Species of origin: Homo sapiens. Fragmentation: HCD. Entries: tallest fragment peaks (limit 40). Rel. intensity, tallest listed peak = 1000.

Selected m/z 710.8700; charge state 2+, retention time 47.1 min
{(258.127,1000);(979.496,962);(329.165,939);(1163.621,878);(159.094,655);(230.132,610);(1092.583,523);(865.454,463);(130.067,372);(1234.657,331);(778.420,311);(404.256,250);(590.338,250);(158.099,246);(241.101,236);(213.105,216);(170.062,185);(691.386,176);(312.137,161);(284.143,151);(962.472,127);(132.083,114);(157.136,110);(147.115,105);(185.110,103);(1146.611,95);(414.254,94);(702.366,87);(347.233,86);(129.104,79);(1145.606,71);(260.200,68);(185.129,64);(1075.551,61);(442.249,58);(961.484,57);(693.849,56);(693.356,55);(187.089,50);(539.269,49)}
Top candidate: WAALNSSTWGSLK [confident, 99%]
PTMs: none
Molecular formula: C65H97N17O19
Theoretical neutral mass: 1419.7147 Da
Precursor error: +7.6 ppm
Share of listed intensity explained: 80%
Organism: Homo sapiens
Measured neutral mass: 1419.725 Da
Order taken from the database: none
Identified fragments: 258.127 is b2, 979.496 is y9, 329.165 is b3, 1163.621 is y11, 159.094 is imm(W), 230.132 is a2, 1092.583 is y10, 865.454 is y8, 1234.657 is y12, 778.420 is y7, 404.256 is y4, 590.338 is y5, 691.386 is y6, 962.472 is y9-NH3, 147.115 is y1, 1146.611 is y11-H2O isotope, 414.254 is a4, 702.366 is precursor-NH3²⁺, 347.233 is y3, 129.104 is y1-H2O, 1145.606 is y11-H2O, 260.200 is y2, 1075.551 is y10-NH3, 442.249 is b4, 961.484 is y9-H2O, 539.269 is b5-NH3